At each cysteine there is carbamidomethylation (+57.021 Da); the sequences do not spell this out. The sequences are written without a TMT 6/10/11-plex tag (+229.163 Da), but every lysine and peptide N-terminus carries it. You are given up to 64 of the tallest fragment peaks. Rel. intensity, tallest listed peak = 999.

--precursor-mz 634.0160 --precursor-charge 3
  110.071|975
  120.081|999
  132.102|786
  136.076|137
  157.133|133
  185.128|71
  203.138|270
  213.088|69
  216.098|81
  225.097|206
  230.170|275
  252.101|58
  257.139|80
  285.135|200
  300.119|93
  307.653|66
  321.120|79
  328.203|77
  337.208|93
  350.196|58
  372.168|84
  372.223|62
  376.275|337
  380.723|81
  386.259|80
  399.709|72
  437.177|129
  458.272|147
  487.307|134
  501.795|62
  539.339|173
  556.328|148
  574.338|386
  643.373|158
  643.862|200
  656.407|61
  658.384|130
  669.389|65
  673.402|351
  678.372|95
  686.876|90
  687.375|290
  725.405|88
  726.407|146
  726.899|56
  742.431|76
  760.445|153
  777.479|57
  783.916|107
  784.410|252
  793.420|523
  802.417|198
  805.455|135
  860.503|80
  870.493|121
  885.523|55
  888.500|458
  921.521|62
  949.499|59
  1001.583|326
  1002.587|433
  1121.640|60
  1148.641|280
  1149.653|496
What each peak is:
- y1, 132.10
- y2, 203.14
- b2, 386.26
- b3, 487.31
- b4, 574.34
- b5, 673.40
- b6, 760.45
- b7, 888.50
- b8, 1001.58
- b9, 1148.64
- b11²⁺, 686.88
- y2-H2O, 185.13
- b4-H2O, 556.33
- b6-H2O, 742.43
- b7-H2O, 870.49
- b12-H2O²⁺, 726.41
- b12-NH3²⁺, 726.90
- b13-H2O²⁺, 783.92
- b13-NH3²⁺, 784.41
- a7, 860.50
- internal PD, 213.09
- internal SQ, 216.10
- internal HS, 225.10
- internal FH-CO, 257.14
- internal FH, 285.14
- internal SPD, 300.12
- internal FHS, 372.17
- internal HSPD, 437.18
- imm(H), 110.07
- imm(F), 120.08
- intact tag, 230.17
Putative peptide: GVTSVSQIFHSPDLAI
Probability: 0.99
Mods: only the fixed ones
Chemical formula: C83[13C]4H139N20[15N]O26
Monoisotopic mass: 1899.0305 Da
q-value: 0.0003
Organism: Homo sapiens
Neutral mass: 1899.026 Da
Specificity: one end was not made by the enzyme

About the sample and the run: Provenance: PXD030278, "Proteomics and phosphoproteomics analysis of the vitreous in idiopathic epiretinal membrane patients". Sample species: Homo sapiens. Recorded for this sample: material: vitreous humor. The proteins were cleaved with trypsin. MS/MS on Orbitrap Exploris 480, fragmentation by HCD.